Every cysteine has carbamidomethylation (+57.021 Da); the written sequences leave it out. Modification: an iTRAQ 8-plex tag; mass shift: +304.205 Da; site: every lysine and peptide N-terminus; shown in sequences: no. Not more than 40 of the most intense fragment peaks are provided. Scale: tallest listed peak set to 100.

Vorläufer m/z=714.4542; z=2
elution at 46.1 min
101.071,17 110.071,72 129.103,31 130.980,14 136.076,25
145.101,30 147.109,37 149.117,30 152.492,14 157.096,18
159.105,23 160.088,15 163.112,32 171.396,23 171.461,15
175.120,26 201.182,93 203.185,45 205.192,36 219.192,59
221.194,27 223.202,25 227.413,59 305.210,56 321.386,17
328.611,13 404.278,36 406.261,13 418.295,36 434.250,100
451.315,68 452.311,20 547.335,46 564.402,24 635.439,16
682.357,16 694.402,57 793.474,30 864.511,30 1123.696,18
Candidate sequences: {"EIFVAIK": 0.98}
Modifications: only the fixed ones | Chemical formula: C54[13C]14H114N14[15N]2O16 | Calculated monoisotopic mass: 1426.9009 Da | Matched intensity: 32% | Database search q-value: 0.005 | Residues whose order the peaks leave open: none
Assigned peaks: intact tag at 305.210, a_1 at 406.261, b_1 at 434.250, y_1 at 451.315, b_2 at 547.335, y_2 at 564.402, y_3 at 635.439, b_3 at 694.402, b_4 at 793.474, b_5 at 864.511

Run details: Biological source: Capra hircus. The sample was digested using trypsin. MS used: Q Exactive HF.